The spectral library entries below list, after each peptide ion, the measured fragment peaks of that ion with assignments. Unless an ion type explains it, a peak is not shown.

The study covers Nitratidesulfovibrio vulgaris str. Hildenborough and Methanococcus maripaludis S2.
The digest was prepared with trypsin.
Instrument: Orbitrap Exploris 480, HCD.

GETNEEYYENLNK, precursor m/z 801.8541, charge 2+
BEGIN PEAKS
129.103,"39" <y(1)-H2O+>
136.076,"16" <immonium Y>
147.113,"23" <y(1)+>
159.077,"26" <a(2)+>
187.072,"52" <b(2)+>
216.099,"27" <internal TN>
244.096,"17" <internal NE>
244.131,"11" <y(2)-NH3+>
261.157,"37" <y(2)+>
270.112,"10" <b(3)-H2O+>
288.120,"16" <b(3)+>
345.141,"16" <internal ETN>
374.242,"21" <y(3)+>
385.140,"13" <b(4)-NH3+>
488.286,"48" <y(4)+>
514.182,"16" <b(5)-NH3+>
531.205,"22" <b(5)+>
617.327,"47" <y(5)+>
643.230,"11" <b(6)-NH3+>
780.393,"94" <y(6)+>
926.434,"16" <y(7)-NH3+>
943.456,"100" <y(7)+>
1072.500,"86" <y(8)+>
1201.545,"47" <y(9)+>
END PEAKS
Conf.: 99%

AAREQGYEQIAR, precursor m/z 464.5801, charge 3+
BEGIN PEAKS
101.071,"10" <immonium Q>
102.055,"23" <immonium E>
115.087,"10" <a(2)+>
136.076,"100" <immonium Y>
157.134,"7" <internal IA-CO>
158.093,"6" <y(1)-NH3+>
175.120,"34" <y(1)+>
185.129,"8" <internal IA>
229.131,"7" <y(2)-NH3+>
246.157,"34" <y(2)+>
359.242,"41" <y(3)+>
428.227,"7" <b(4)+>
458.576,"19" <precursor-H2O+++>
469.292,"7" <y(4)-H2O+>
470.275,"21" <y(4)-NH3+>
487.301,"73" <y(4)+>
528.293,"6" <a(5)+>
556.286,"17" <b(5)+>
585.312,"14" <a(6)+>
596.280,"10" <b(6)-NH3+>
598.333,"31" <y(5)-H2O+>
613.308,"86" <b(6)+>
616.344,"77" <y(5)+>
625.320,"8" <y(10)++>
660.839,"12" <y(11)++>
748.379,"23" <a(7)+>
759.349,"8" <b(7)-NH3+>
776.372,"36" <b(7)+>
779.409,"8" <y(6)+>
836.428,"8" <y(7)+>
877.422,"5" <a(8)+>
905.418,"17" <b(8)+>
1033.474,"7" <b(9)+>
END PEAKS
Conf.: 90%

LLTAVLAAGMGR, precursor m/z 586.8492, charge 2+
BEGIN PEAKS
145.098,"3" <internal TA-CO>
157.134,"3" <internal LA-CO>
173.093,"10" <internal TA>
175.120,"6" <y(1)+>
185.129,"3" <internal LA>
185.166,"2" <internal VL-CO>
199.181,"41" <a(2)+>
213.160,"3" <internal VL>
215.141,"3" <internal LT>
227.176,"27" <b(2)+>
232.142,"3" <y(2)+>
254.152,"3" <internal TAV-H2O>
268.166,"4" <internal LTA-H2O>
272.161,"12" <internal TAV>
284.198,"6" <internal AVL>
286.177,"3" <internal LTA>
310.215,"11" <b(3)-H2O+>
328.225,"11" <b(3)+>
355.237,"2" <internal AVLA>
363.185,"3" <y(3)+>
371.267,"2" <a(4)+>
381.252,"15" <b(4)-H2O+>
385.246,"13" <internal LTAV>
399.263,"7" <b(4)+>
420.204,"25" <y(4)+>
464.759,"2" <y(10)-H2O++>
470.339,"5" <a(5)+>
480.320,"8" <b(5)-H2O+>
491.241,"33" <y(5)+>
498.331,"9" <b(5)+>
521.299,"3" <y(11)-H2O++>
562.279,"65" <y(6)+>
577.844,"5" <precursor-H2O++>
593.404,"2" <b(6)-H2O+>
658.339,"2" <y(7)-NH3+>
675.363,"100" <y(7)+>
774.432,"46" <y(8)+>
845.471,"33" <y(9)+>
946.518,"81" <y(10)+>
1059.604,"5" <y(11)+>
END PEAKS
Conf.: 99%

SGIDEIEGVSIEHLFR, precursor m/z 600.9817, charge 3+
BEGIN PEAKS
102.056,"9" <immonium E>
110.072,"7" <immonium H>
117.066,"9" <a(2)+>
120.082,"6" <immonium F>
143.118,"14" <internal GI-CO>
145.062,"13" <b(2)+>
171.114,"6" <internal GI>
175.120,"14" <y(1)+>
187.072,"8" <internal EG>
201.125,"9" <internal SI>
215.140,"18" <internal EI-CO>
217.083,"10" <internal DE-CO>
225.125,"5" <internal EI-H2O>
229.120,"15" <internal ID>
240.135,"8" <b(3)-H2O+>
243.135,"17" <internal EI>
245.078,"52" <internal DE>
258.146,"16" <b(3)+>
286.141,"11" <internal GID>
300.157,"10" <internal IEG>
322.188,"15" <y(2)+>
330.169,"6" <internal SIE>
355.163,"10" <b(4)-H2O+>
358.162,"24" <internal IDE>
373.175,"17" <b(4)+>
435.274,"12" <y(3)+>
451.250,"22" <y(7)++>
484.207,"6" <b(5)-H2O+>
487.207,"5" <internal DEIE>
500.786,"7" <y(8)++>
502.214,"10" <b(5)+>
529.294,"29" <y(9)++>
572.333,"32" <y(4)+>
584.811,"24" <y(10)-H2O++>
593.816,"38" <y(10)++>
615.302,"6" <b(6)+>
650.359,"23" <y(11)++>
701.376,"47" <y(5)+>
705.875,"12" <y(12)-H2O++>
714.881,"11" <y(12)++>
763.392,"5" <y(13)-H2O++>
772.395,"35" <y(13)++>
814.462,"25" <y(6)+>
901.493,"100" <y(7)+>
1000.566,"16" <y(8)+>
1057.580,"70" <y(9)+>
1168.621,"5" <y(10)-H2O+>
1186.628,"44" <y(10)+>
1299.718,"5" <y(11)+>
END PEAKS
Conf.: 99%